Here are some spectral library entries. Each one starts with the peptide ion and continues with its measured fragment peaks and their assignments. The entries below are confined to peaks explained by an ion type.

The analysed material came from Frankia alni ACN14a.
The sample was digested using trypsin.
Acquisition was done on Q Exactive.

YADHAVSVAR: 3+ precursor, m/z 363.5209
<peak mz="110.072" i="18"/> = immonium H
<peak mz="136.076" i="100"/> = immonium Y
<peak mz="158.093" i="2"/> = y1-NH3
<peak mz="159.113" i="3"/> = int VS-CO
<peak mz="175.119" i="15"/> = y1
<peak mz="181.108" i="2"/> = int HA-CO
<peak mz="187.108" i="2"/> = int VS
<peak mz="207.113" i="8"/> = a2
<peak mz="209.104" i="5"/> = int HA
<peak mz="225.098" i="3"/> = int DH-CO
<peak mz="229.129" i="5"/> = y2-NH3
<peak mz="244.101" i="4"/> = b4(2+)
<peak mz="246.156" i="9"/> = y2
<peak mz="253.093" i="9"/> = int DH
<peak mz="324.130" i="16"/> = int ADH
<peak mz="345.223" i="5"/> = y3
<peak mz="370.214" i="22"/> = y7(2+)
<peak mz="395.166" i="7"/> = int ADHA
<peak mz="418.724" i="2"/> = y8-H2O(2+)
<peak mz="427.728" i="6"/> = y8(2+)
<peak mz="432.257" i="29"/> = y4
<peak mz="454.241" i="7"/> = y9-H2O(2+)
<peak mz="463.246" i="13"/> = y9(2+)
<peak mz="487.195" i="5"/> = b4
<peak mz="531.325" i="22"/> = y5
<peak mz="558.233" i="3"/> = b5
<peak mz="602.363" i="26"/> = y6
ID confidence: confident

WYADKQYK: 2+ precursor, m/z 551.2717
<peak mz="84.081" i="14"/> = immonium K-NH3
<peak mz="129.102" i="30"/> = y1-H2O
<peak mz="130.087" i="11"/> = y1-NH3
<peak mz="136.076" i="28"/> = immonium Y
<peak mz="147.113" i="19"/> = y1
<peak mz="159.092" i="100"/> = immonium W
<peak mz="310.176" i="14"/> = y2
<peak mz="322.155" i="60"/> = a2
<peak mz="420.224" i="8"/> = y3-H2O
<peak mz="421.206" i="9"/> = y3-NH3
<peak mz="438.237" i="9"/> = y3
<peak mz="443.224" i="12"/> = int ADKQ
<peak mz="458.231" i="12"/> = y7(2+)
<peak mz="542.758" i="15"/> = precursor-NH3(2+)
<peak mz="566.331" i="17"/> = y4
<peak mz="681.354" i="10"/> = y5
<peak mz="752.394" i="60"/> = y6
<peak mz="915.458" i="31"/> = y7
ID confidence: confident

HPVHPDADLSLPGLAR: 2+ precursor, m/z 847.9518
<peak mz="175.119" i="10"/> = y1
<peak mz="209.140" i="3"/> = int VH-CO
<peak mz="235.119" i="38"/> = b2
<peak mz="237.135" i="12"/> = int VH
<peak mz="316.177" i="81"/> = b3-H2O
<peak mz="334.187" i="23"/> = b3
<peak mz="443.252" i="4"/> = a4
<peak mz="453.233" i="9"/> = b4-H2O
<peak mz="471.246" i="14"/> = b4
<peak mz="496.289" i="4"/> = y5-NH3
<peak mz="513.317" i="9"/> = y5
<peak mz="612.833" i="7"/> = y12(2+)
<peak mz="665.321" i="4"/> = b6-H2O
<peak mz="672.358" i="16"/> = y13-H2O(2+)
<peak mz="681.363" i="24"/> = y13(2+)
<peak mz="713.433" i="5"/> = y7
<peak mz="730.892" i="5"/> = y14(2+)
<peak mz="779.423" i="21"/> = y15(2+)
<peak mz="826.515" i="22"/> = y8
<peak mz="838.947" i="100"/> = precursor-H2O(2+)
<peak mz="851.381" i="3"/> = b8-H2O
<peak mz="869.394" i="3"/> = b8
<peak mz="1012.579" i="18"/> = y10
<peak mz="1127.610" i="10"/> = y11
<peak mz="1224.658" i="83"/> = y12
<peak mz="1361.717" i="47"/> = y13
<peak mz="1460.790" i="12"/> = y14
ID confidence: confident

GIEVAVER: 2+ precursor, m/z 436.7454
<peak mz="72.081" i="9"/> = immonium V
<peak mz="84.045" i="2"/> = immonium E-H2O
<peak mz="86.097" i="36"/> = immonium L/I
<peak mz="102.055" i="7"/> = immonium E
<peak mz="112.087" i="2"/> = immonium R-NH3
<peak mz="143.118" i="100"/> = a2
<peak mz="158.093" i="2"/> = y1-NH3
<peak mz="171.113" i="33"/> = b2
<peak mz="175.119" i="22"/> = y1
<peak mz="201.123" i="7"/> = int EV-CO
<peak mz="229.119" i="2"/> = int EV
<peak mz="237.637" i="2"/> = y4(2+)
<peak mz="282.145" i="2"/> = b3-H2O
<peak mz="287.135" i="4"/> = y2-NH3
<peak mz="300.155" i="10"/> = b3
<peak mz="304.162" i="11"/> = y2
<peak mz="403.231" i="9"/> = y3
<peak mz="474.267" i="31"/> = y4
<peak mz="573.336" i="23"/> = y5
<peak mz="684.368" i="3"/> = y6-H2O
<peak mz="702.377" i="17"/> = y6
ID confidence: confident

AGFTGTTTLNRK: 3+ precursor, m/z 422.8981
<peak mz="101.072" i="12"/> = a2
<peak mz="120.081" i="100"/> = immonium F
<peak mz="129.066" i="14"/> = b2
<peak mz="129.102" i="9"/> = y1-H2O
<peak mz="130.086" i="5"/> = y1-NH3
<peak mz="131.082" i="6"/> = int TG-CO
<peak mz="147.113" i="9"/> = y1
<peak mz="159.077" i="9"/> = int TG
<peak mz="177.102" i="18"/> = int GF-CO
<peak mz="205.098" i="8"/> = int GF
<peak mz="221.129" i="11"/> = int FT-CO
<peak mz="231.113" i="5"/> = int FT-H2O
<peak mz="249.124" i="7"/> = int FT
<peak mz="366.721" i="7"/> = y6(2+)
<peak mz="417.253" i="16"/> = y3
<peak mz="445.757" i="18"/> = y8(2+)
<peak mz="487.276" i="12"/> = y9-H2O(2+)
<peak mz="496.281" i="21"/> = y9(2+)
<peak mz="530.342" i="14"/> = y4
<peak mz="589.321" i="5"/> = y11-H2O(2+)
<peak mz="631.389" i="19"/> = y5
<peak mz="732.438" i="21"/> = y6
<peak mz="833.484" i="6"/> = y7
<peak mz="890.505" i="15"/> = y8
<peak mz="991.553" i="6"/> = y9
ID confidence: confident

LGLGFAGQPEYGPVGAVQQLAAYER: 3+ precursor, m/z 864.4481
<peak mz="197.129" i="26"/> = int PV
<peak mz="228.135" i="26"/> = int VQ
<peak mz="242.150" i="36"/> = int QL
<peak mz="304.162" i="21"/> = y2
<peak mz="313.187" i="37"/> = int QLA
<peak mz="467.225" i="30"/> = y3
<peak mz="538.262" i="46"/> = y4
<peak mz="609.299" i="72"/> = y5
<peak mz="722.384" i="64"/> = y6
<peak mz="726.399" i="21"/> = b8-H2O
<peak mz="744.406" i="41"/> = b8
<peak mz="850.444" i="66"/> = y7
<peak mz="961.479" i="27"/> = y8-NH3
<peak mz="978.503" i="100"/> = y8
<peak mz="1077.570" i="48"/> = y9
<peak mz="1172.572" i="24"/> = b12-H2O
<peak mz="1190.587" i="44"/> = b12
<peak mz="1205.630" i="53"/> = y11
ID confidence: confident